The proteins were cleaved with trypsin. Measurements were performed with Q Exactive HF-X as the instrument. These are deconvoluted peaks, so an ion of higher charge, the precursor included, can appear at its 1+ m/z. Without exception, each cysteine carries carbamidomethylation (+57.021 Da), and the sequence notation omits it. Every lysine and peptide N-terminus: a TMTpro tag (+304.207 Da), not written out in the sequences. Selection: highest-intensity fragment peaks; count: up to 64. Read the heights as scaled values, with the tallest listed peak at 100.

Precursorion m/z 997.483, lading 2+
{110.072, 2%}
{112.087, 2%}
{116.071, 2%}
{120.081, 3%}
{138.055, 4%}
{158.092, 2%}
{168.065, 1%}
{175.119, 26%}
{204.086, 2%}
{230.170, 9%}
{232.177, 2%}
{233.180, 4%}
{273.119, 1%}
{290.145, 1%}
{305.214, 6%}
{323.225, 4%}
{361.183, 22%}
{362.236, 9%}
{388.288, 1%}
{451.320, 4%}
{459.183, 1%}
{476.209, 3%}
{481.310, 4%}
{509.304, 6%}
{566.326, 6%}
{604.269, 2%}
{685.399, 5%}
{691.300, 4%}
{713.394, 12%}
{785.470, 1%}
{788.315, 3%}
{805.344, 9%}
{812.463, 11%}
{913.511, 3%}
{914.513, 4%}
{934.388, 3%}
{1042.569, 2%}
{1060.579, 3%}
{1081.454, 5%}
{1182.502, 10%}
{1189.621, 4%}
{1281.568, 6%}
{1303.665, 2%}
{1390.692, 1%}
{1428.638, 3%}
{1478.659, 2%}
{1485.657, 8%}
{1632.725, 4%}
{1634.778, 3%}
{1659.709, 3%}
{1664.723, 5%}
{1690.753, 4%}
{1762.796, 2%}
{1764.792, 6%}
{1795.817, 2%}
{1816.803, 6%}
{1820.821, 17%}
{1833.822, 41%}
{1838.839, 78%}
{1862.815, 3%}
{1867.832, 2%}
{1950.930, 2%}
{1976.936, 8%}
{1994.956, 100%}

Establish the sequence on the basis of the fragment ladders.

The precursor, m/z 997.483 with charge state 2+, has neutral mass 1992.951 Da.

y series, read from the C-terminus, beginning at water plus a proton (19.018):
y1 175.119: +156.101 = R
y2 290.145: +115.026 = D
y3 361.183: +71.038 = A
y4 476.209: +115.026 = D
y5 604.269: +128.060 = Q
y6 691.300: +87.031 = S
y7 805.344: +114.044 = N
y8 934.388: +129.044 = E
y9 1081.454: +147.066 = F
y10 1182.502: +101.048 = T
y11 1281.568: +99.066 = V
y12 1428.638: +147.070 = F
y13 1485.657: +57.019 = G
y14 1632.725: +147.068 = F
Final y -> MH+: 361.23 = G with the terminal +304.21

b series, reading in from the N-terminus, initial value a proton (1.007):
b1 362.236: +361.229 = G with the terminal +304.21
b2 509.304: +147.068 = F
b3 566.326: +57.022 = G
b4 713.394: +147.068 = F
b5 812.463: +99.069 = V
b6 913.511: +101.048 = T
b7 1060.579: +147.068 = F
b8 1189.621: +129.042 = E
b9 1303.665: +114.044 = N
b10 1390.692: +87.027 = S

Answer: the peptide is GFGFVTFENSQDADR, with calculated mass 1992.950 Da.

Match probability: 0.99
Peak labels:
- y(1), 175.119
- y(3), 361.183
- b(4), 713.394
- b(5), 812.463
- y(10), 1182.502
- y(7), 805.344
- b(1), 362.236
- y(13), 1485.657
- b(2), 509.304
- cleaved tag, 305.214
- y(11), 1281.568
- b(3), 566.326
- a(4), 685.399
- y(9), 1081.454
- b(8), 1189.621
- a(2), 481.310
- y(14), 1632.725
- y(6), 691.300
- b(6), 913.511
- b(7), 1060.579
- immonium F, 120.081
- y(8), 934.388
- y(7)-NH3, 788.315
- y(12), 1428.638
- y(4), 476.209
- y(1)-NH3, 158.092
- b(9), 1303.665
- immonium R-NH3, 112.087
- b(7)-H2O, 1042.569
- y(5), 604.269
- y(2)-NH3, 273.119
- y(4)-NH3, 459.183
- y(2), 290.145
- b(10), 1390.692